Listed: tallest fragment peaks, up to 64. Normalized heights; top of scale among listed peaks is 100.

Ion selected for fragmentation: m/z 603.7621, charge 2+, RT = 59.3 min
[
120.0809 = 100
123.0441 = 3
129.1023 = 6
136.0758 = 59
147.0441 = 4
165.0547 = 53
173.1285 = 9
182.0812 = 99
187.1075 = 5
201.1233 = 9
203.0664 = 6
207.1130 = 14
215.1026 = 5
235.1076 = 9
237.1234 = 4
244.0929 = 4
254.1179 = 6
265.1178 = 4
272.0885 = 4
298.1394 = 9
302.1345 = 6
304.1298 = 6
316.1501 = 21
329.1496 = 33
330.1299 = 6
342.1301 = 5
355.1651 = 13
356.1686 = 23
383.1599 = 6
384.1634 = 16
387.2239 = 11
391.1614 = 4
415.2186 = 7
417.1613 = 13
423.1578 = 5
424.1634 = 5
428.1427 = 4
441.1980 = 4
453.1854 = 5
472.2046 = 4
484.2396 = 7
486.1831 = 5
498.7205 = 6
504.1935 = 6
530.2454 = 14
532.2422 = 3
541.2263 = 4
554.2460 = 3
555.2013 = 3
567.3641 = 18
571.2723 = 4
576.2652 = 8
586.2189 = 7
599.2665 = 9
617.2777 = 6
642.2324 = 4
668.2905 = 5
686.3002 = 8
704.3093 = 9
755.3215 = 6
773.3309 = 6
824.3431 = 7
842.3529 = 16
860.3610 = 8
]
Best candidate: LSDVDSSSSFY
Assignment confidence: 0.99
Monoisotopic mass: 1205.5088 Da | Bond coverage: 8 of 10 | Taxon: Homo sapiens
Marked peaks: Imm-F 120.0809, y1 182.0812, Imm-Y 136.0758, y2 329.1496, b3 316.1501, int(SF-CO) 207.1130, b5 530.2454, int(SDVD) 417.1613, a4 387.2239, b7 704.3093, a2 173.1285, int(SF) 235.1076, b6-H2O 599.2665, b3-H2O 298.1394, b2 201.1233, b7-H2O 686.3002, b9-H2O 860.3610, b4 415.2186, int(SD) 203.0664, b6 617.2777, int(SDV) 302.1345, b8-H2O 773.3309, int(DVD) 330.1299, int(DV) 215.1026, int(DV-CO) 187.1075

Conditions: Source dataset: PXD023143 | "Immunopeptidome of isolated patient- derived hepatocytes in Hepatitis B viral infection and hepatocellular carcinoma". The analysed material came from Homo sapiens. Experimental condition: extract: HLA-I bound peptides (immunoprecipitation). Note that the peptides were measured with no protease digestion. Measured on Orbitrap Fusion Lumos (HCD).